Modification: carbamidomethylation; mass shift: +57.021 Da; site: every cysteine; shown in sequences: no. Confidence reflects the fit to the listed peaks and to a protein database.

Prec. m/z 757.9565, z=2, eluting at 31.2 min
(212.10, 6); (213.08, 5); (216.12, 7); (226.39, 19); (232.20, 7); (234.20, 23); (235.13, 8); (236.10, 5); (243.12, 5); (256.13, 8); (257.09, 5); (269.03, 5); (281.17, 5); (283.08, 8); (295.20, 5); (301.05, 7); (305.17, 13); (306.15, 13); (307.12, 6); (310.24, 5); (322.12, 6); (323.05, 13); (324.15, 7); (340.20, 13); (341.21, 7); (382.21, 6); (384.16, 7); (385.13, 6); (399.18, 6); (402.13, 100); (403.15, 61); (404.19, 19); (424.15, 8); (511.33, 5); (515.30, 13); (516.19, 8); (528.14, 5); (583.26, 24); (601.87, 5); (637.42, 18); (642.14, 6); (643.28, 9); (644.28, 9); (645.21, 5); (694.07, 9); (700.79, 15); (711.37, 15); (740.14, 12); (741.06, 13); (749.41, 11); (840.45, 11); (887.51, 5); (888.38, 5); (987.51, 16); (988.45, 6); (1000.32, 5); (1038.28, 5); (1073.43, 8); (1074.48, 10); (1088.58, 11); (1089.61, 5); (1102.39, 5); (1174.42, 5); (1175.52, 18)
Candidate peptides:
#1 KLANTFEKPVLVR 99%
Modifications: none; Formula: C70H119N19O18; Theoretical neutral mass: 1513.8980 Da; Share of listed intensity explained: 23%; Source protein: Oligopeptide transport ATP-binding protein OppD (oppD, P24136); Protein positions: 343-355; Observed mass: 1513.898 Da; Order not shown by the fragments: V10-R13
Ion assignments: 256.13 = y2-H2O, 295.20 = b3-H2O, 399.18 = a4, 511.33 = b5-NH3, 515.30 = b9++, 528.14 = b5, 583.26 = y5, 601.87 = y10++, 637.42 = y11++, 694.07 = y12++, 711.37 = y6, 840.45 = y7, 987.51 = y8, 988.45 = y8 13C, 1088.58 = y9, 1089.61 = y9 13C

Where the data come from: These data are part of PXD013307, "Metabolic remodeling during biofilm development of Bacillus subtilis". Origin (species): Bacillus subtilis subsp. subtilis NCIB 3610 = ATCC 6051 = DSM 10. Sample conditions: strain: NCIB 3610; material: pellicle biofilm cells; time: 32 h. Peptides were produced with trypsin as the protease. Precursor fragmentation: HCD. Fragment m/z values are accurate only to about 0.5.